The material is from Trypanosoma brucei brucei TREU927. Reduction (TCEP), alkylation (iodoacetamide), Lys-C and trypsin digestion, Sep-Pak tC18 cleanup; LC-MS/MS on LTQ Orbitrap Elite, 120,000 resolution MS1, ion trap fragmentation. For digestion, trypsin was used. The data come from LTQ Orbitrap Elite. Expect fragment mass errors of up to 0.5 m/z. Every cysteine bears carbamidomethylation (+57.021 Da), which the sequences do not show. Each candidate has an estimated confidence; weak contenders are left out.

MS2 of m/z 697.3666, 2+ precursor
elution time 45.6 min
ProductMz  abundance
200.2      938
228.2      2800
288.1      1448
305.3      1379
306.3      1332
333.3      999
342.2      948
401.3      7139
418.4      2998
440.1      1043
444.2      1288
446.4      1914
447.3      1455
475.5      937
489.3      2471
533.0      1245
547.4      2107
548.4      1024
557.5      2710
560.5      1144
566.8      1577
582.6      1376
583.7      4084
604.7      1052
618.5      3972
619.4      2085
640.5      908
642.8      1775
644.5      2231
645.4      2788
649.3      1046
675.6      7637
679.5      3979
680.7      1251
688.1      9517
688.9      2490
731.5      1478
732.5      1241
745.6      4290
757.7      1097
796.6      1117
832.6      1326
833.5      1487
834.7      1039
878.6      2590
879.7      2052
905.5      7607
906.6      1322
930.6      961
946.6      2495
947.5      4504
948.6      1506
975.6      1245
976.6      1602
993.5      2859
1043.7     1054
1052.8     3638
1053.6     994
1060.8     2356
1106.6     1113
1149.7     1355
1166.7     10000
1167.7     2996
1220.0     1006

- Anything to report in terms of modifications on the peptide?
  Negative.

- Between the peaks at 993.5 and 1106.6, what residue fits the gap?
  The gap equals 113.1 and corresponds to leucine or isoleucine (L/I), which has a residue mass of 113.1.

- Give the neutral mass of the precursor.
  1392.719 Da, from (m/z − 1.00728) × 2.

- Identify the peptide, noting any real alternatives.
  NINFCTSGVLLR
Estimated probability: 99%
Close rivals: none in contention

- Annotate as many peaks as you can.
  1166.7 (y10) | 688.1 (precursor-H2O++) | 905.5 (y8) | 401.3 (y3) | 745.6 (y7) | 583.7 (y10++) | 1052.8 (y9) | 1167.7 (y10 M+1) | 993.5 (b9) | 228.2 (b2) | 557.5 (y5) | 489.3 (b4) | 644.5 (y6) | 976.6 (b9-NH3) | 1149.7 (y10-NH3) | 906.6 (y8 M+1) | 1106.6 (b10) | 649.3 (b5) | 1053.6 (y9 M+1) | 342.2 (b3) | 200.2 (a2) | 640.5 (y11++)

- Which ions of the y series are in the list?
  y3, y5, y6, y7, y8, y9, y10 and y11.